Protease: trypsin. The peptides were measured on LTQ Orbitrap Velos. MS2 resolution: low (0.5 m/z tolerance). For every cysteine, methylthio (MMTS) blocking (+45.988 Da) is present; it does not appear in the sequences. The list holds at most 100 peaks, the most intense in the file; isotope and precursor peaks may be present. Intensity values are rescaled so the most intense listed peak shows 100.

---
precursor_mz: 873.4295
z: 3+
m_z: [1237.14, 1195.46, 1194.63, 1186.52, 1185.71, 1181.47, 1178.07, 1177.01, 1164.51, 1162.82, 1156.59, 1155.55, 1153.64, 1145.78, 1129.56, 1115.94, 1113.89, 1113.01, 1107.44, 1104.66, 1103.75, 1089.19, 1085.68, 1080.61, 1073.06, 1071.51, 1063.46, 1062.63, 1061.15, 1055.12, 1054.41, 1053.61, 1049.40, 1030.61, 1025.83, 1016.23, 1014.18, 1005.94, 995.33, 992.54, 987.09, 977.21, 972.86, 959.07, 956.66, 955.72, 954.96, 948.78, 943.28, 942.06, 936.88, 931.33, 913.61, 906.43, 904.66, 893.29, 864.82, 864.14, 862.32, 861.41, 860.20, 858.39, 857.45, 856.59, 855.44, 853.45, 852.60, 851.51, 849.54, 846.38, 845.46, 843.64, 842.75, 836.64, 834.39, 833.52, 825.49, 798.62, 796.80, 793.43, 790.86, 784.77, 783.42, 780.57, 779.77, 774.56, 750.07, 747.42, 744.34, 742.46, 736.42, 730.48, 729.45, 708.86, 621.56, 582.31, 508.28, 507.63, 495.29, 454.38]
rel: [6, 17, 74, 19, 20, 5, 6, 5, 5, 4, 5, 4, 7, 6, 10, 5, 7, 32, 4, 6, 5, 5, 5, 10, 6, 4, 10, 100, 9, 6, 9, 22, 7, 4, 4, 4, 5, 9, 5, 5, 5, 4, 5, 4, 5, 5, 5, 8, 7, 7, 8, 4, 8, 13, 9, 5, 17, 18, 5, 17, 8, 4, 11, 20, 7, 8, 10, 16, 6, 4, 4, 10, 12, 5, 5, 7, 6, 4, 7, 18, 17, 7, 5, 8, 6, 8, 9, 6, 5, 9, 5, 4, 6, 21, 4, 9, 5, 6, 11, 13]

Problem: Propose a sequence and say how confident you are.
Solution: MVYTPEEAKETASQM[+15.9949]IGDFLITK
Confidence: 99%

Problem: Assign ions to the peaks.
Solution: y19^2 = 1062.63, y21^2 = 1194.63, y20^2 = 1113.01, y9 = 1053.61, y19^3 = 708.86, y7 = 793.43, y8 = 906.43, b4 = 495.29, b20^2 = 1129.56, b16-18^2 = 904.66, b14-18^2 = 774.56, b16^2 = 913.61, b9 = 1049.40, y6 = 736.42, y5 = 621.56

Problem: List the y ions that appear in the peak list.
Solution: y5, y6, y7, y8, y9, y19, y20 and y21.

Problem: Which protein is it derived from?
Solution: Succinate--CoA ligase [ADP-forming] subunit beta, mitochondrial (BEMITA_LOCUS5325, A0A9P0A829), residues 109 to 131.

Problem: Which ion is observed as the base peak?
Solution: mz=1062.63; ion=y19^2; description=the last 19 residues (PEEAKETASQMIGDFLITK), charge 2+

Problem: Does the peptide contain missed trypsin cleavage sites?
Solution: The peptide has 1, after K9.